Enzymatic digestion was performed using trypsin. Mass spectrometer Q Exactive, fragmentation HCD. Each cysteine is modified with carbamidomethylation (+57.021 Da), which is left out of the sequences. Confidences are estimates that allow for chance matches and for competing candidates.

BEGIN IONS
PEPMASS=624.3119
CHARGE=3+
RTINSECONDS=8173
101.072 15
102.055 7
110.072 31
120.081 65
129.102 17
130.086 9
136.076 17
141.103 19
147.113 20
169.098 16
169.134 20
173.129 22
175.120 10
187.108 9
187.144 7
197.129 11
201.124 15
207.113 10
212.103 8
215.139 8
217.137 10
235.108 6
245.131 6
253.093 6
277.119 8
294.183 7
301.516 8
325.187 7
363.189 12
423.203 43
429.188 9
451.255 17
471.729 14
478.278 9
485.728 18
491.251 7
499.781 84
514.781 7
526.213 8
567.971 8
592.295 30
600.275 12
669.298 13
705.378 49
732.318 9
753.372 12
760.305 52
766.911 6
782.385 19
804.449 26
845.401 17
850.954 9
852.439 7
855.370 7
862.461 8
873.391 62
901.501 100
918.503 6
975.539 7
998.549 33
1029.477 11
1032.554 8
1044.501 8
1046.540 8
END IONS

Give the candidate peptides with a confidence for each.
SFLHDCLPPVLTQSEK (prob. 90%)

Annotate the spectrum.
immonium Q at 101.072, immonium E at 102.055, immonium H at 110.072, immonium F at 120.081, y1-H2O at 129.102, y1-NH3 at 130.086, y1 at 147.113, int PV-CO at 169.134, int LT-CO at 187.144, int PV at 197.129, a2 at 207.113, int LT at 215.139, b2 at 235.108, int HD at 253.093, int PPV at 294.183, y3 at 363.189, y8^2+ at 451.255, b8^2+ at 485.728, y4 at 491.251, y9^2+ at 499.781, int LHDC at 526.213, y5 at 592.295, b5 at 600.275, y6 at 705.378, a6 at 732.318, y13-H2O^2+ at 753.372, b6 at 760.305, y7 at 804.449, a7 at 845.401, b7 at 873.391, y8 at 901.501, y9 at 998.549

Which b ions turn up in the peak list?
b2, b5, b6, b7 and b8.